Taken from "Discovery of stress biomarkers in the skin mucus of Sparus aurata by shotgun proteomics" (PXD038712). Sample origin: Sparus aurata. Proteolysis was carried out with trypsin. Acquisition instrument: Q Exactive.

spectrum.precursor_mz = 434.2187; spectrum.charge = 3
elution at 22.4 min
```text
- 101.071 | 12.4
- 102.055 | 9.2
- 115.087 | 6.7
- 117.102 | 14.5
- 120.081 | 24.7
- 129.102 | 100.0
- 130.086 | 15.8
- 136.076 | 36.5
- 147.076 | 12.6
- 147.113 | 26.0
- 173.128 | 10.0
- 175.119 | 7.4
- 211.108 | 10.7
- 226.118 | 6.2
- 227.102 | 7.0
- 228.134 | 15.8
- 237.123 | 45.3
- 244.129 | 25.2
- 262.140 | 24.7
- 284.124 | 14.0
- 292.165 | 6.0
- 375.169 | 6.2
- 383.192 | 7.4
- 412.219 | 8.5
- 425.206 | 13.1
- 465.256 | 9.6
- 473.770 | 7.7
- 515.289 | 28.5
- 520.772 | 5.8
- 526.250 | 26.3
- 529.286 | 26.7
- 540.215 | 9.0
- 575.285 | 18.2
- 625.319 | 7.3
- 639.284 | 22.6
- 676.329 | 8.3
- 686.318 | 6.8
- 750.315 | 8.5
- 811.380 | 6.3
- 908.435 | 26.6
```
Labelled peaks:
147.11  y1 +K
262.14  y2 +D
425.21  y3 +Y
526.25  y4 +T
625.32  y5 +V
811.38  y7 +GE
908.44  y8 +P
676.33  b6
129.10  y1-18
130.09  y1-17
244.13  y2-18
237.12  a2
284.12  PGE internal
292.17  YK internal
383.19  PGEV internal
412.22  KPGE internal
102.06  imm(E)
136.08  imm(Y)
Candidates, best first: {"TYKPGEVTYDK": 0.99}
Precursor neutral mass: 1299.634 Da; Stretches of unproven order: T1-K3, G5-E6